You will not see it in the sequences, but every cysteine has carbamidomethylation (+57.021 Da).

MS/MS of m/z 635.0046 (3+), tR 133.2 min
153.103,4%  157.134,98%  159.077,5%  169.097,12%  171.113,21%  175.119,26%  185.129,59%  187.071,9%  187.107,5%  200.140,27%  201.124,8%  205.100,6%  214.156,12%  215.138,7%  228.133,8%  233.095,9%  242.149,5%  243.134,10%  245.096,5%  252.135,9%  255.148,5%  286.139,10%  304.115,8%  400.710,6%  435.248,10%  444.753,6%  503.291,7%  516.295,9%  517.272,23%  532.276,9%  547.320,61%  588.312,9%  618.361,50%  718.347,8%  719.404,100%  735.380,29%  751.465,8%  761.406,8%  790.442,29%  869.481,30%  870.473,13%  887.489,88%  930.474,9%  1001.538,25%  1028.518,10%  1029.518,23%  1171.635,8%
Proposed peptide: AIMTSDLGLNPATAGTTIR (prob. 99%)
Mods: none; Elemental formula: C80H139N23O28S; Calculated monoisotopic mass: 1901.9881 Da; Precursor error: +2.1 ppm; Matched intensity: 78%; Protein: Ribosome-recycling factor (frr, O82853); Protein positions: 81-99; Neutral mass: 1901.992 Da; Residues whose order the peaks leave open: A1-I2, M3-L7, G8-L9, G15-I18
Fragment matches:
y1+ +R: 175.119
y5+: 547.320
y6+ +A: 618.361
y7+ +T: 719.404
y8+ +A: 790.442
y9+ +P: 887.489
y10+ +N: 1001.538
y12+ +GL: 1171.635
b2+ +AI: 185.129
y9-H2O+: 869.481
y9-NH3+: 870.473
y9-H2O++: 435.248
y15-NH3++: 735.380
a2+: 157.134
int(GT): 159.077
int(PA): 169.097
int(LG): 171.113
int(LN-CO): 200.140
int(MT-CO): 205.100
int(TI): 215.138
int(LN): 228.133
int(MT): 233.095
int(DLG): 286.139
int(TSD): 304.115

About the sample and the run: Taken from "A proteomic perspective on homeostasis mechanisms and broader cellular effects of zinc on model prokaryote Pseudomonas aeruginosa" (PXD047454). Sample from Pseudomonas aeruginosa PAO1. Conditions of this sample: material: cells; medium: M9 minimal medium; time: 16 h (mid-log phase). The protease here was trypsin. Analysis was carried out on Q Exactive.